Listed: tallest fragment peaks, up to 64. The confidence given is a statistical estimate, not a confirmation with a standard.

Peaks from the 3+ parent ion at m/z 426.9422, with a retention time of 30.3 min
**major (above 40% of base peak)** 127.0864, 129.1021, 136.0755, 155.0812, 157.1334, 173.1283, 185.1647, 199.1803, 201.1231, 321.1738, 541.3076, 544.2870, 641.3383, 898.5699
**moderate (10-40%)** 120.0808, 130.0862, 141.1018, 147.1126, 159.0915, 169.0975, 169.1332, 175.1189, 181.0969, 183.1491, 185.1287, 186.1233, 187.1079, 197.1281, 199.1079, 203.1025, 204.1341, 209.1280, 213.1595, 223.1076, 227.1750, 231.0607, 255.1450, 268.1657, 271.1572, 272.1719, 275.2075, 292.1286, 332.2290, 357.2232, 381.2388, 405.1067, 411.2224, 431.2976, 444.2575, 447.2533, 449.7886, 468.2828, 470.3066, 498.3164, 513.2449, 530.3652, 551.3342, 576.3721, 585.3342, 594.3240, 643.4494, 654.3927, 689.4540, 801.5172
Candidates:
* LIGPPSAIVVK[+57.0215]K, probability 70%
Ions assigned: 129.1021 is y1-H2O; 130.0862 is y1-NH3; 147.1126 is y1; 199.1803 is a2; 227.1750 is b2; 268.1657 is int IGP; 332.2290 is y2; 431.2976 is y3; 449.7886 is y8(2+); 468.2828 is int PSAIV; 498.3164 is y9(2+); 530.3652 is y4; 643.4494 is y5; 801.5172 is y7; 898.5699 is y8

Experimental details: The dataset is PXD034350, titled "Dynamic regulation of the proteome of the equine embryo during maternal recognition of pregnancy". Material from Equus caballus was analysed. Experimental condition: material: embryo (conceptus). Digestion: trypsin. Acquisition details: instrument Q Exactive HF, fragmentation HCD.